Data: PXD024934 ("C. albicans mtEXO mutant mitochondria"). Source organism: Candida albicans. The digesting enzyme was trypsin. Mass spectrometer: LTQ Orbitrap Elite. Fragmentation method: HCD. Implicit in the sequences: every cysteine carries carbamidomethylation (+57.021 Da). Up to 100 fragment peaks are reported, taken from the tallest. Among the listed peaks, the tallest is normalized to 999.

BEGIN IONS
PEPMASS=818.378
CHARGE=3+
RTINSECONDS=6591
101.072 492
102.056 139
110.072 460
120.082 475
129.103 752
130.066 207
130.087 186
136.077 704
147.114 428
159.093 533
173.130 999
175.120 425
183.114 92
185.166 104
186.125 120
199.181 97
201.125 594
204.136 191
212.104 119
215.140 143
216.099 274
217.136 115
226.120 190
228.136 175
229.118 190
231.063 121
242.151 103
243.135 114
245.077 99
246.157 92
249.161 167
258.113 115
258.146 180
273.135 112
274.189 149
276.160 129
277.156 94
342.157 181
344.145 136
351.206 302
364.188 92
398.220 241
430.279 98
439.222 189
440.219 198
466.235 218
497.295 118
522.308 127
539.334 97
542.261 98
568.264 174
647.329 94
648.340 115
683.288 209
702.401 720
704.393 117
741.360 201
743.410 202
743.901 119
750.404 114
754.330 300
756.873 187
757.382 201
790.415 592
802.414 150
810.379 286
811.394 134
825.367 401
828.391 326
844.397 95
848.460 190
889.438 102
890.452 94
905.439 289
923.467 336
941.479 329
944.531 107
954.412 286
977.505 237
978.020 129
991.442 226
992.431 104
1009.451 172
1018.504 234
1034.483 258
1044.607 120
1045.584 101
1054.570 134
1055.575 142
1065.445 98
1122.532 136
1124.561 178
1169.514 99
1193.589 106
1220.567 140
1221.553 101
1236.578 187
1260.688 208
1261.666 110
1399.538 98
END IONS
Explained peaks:
147.114,y1
276.160,y2
439.222,y3
568.264,y4
683.288,y5
754.330,y6
825.367,y7
954.412,y8
1169.514,y10
398.220,b3
497.295,b4
741.360,b6
828.391,b7
941.479,b8
1054.570,b9
129.103,y1-H2O
130.087,y1-NH3
258.146,y2-H2O
130.066,y2-NH3^2+
1065.445,y9-NH3
810.379,b7-H2O
923.467,b8-H2O
344.145,int. VDE
101.072,imm(Q)
102.056,imm(E)
110.072,imm(H)
120.082,imm(F)
136.077,imm(Y)
1055.575,b9 isotope
Sequences that fit:
  IFHVDESLIDDSQEAADEYEK (almost certain, 99%)
PTMs: none
Formula: C106H157N25O42
Theoretical neutral mass: 2452.0918 Da
Bond coverage: 15 of 20
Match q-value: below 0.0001
Source protein: Glucosamine/galactosamine-6-phosphate isomerase domain-containing protein (CAALFM_C209970CA, Q59YH1)
Residues whose order the peaks leave open: I1-H3, D5-E6, S12-Q13